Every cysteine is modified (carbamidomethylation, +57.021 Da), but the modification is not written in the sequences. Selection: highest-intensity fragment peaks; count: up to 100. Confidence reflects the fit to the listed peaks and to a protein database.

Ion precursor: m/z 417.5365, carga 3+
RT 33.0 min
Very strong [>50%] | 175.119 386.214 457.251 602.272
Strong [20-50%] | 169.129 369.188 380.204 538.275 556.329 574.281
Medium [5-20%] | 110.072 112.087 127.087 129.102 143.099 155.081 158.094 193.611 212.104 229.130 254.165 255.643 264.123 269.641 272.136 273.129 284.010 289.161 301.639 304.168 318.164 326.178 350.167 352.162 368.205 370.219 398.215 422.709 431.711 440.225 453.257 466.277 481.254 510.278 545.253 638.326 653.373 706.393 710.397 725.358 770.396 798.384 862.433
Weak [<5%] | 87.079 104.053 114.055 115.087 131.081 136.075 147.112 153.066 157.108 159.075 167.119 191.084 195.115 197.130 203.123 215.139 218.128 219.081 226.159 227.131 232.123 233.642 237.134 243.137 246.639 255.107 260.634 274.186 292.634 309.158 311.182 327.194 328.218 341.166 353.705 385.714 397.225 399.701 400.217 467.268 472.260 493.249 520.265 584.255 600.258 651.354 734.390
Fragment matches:
175.119 → y1
466.277 → y3
233.642 → y3^2
638.326 → y5
725.358 → y6
431.711 → y7^2
159.075 → b2
157.108 → y1-18
158.094 → y1-17
422.709 → y7-18^2
131.081 → a2
104.053 → imm(M)
110.072 → imm(H)
112.087 → imm(R-17)
136.075 → imm(Y)
Sequences that fit:
- ASMVHSGDYKR	0.90
Modifications: none
Calculated mass: 1249.5874 Da
Bond coverage: 6 of 10
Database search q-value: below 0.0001
Source protein: Large ribosomal subunit protein bL35 (rpmI, Q04KW8)
Position in protein: 47-57
Species: Streptococcus pneumoniae
Order not shown by the fragments: A1-S2, M3-V4, G7-D8, Y9-K10

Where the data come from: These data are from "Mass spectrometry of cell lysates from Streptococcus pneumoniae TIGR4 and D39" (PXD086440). The study's record names Streptococcus pneumoniae TIGR4 and Streptococcus pneumoniae D39. Sample conditions: strain: D39; genotype: wild type; material: cell lysate; extract: size-exclusion fractions 4-5, >10 kDa, SDS-PAGE band. Protease for the digest: trypsin. Data were collected on Q Exactive HF.